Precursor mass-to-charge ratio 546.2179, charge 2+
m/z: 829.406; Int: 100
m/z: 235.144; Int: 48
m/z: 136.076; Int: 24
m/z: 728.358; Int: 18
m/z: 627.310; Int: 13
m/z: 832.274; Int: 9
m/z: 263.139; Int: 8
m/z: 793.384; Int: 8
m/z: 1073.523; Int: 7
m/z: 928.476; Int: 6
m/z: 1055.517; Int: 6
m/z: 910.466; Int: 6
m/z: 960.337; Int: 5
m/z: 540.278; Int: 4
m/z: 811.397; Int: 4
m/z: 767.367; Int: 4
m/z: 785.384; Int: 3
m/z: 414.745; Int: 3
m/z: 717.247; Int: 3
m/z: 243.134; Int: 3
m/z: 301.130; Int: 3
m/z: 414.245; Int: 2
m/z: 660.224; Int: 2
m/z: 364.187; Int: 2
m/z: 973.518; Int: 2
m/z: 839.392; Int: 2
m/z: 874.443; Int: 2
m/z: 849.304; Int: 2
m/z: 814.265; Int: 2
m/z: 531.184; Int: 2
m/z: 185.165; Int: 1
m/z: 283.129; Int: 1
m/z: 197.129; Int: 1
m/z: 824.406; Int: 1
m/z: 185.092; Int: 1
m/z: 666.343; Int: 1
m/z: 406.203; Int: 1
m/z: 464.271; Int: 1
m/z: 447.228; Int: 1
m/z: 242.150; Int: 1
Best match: YHDDEGDQL (prob. 99%)
Elemental formula: C45H62N12O20 | Precursor error: +0.8 ppm | Organism: Homo sapiens
Labelled peaks:
- 301.130: b2
- 531.184: b4
- 660.224: b5
- 717.247: b6
- 832.274: b7
- 960.337: b8
- 242.150: y2-H2O
- 243.134: y2-NH3
- 814.265: b7-H2O
- 136.076: imm Y
Likely interfering peptide: YVTTSTRTY (2+), giving b2 263.139, y2 283.129, b3 364.187, y4 540.278, y5 627.310, y6 728.358, y7 829.406, b8 910.466, y8 928.476

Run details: Taxon: Homo sapiens. Conditions of this sample: material: primary tumor tissue (colon); clinical group: colorectal adenocarcinoma; extract: HLA class I peptides (W6/32 immunoprecipitation). The analysis was done without digesting the sample with a protease. Instrument | Orbitrap Ascend.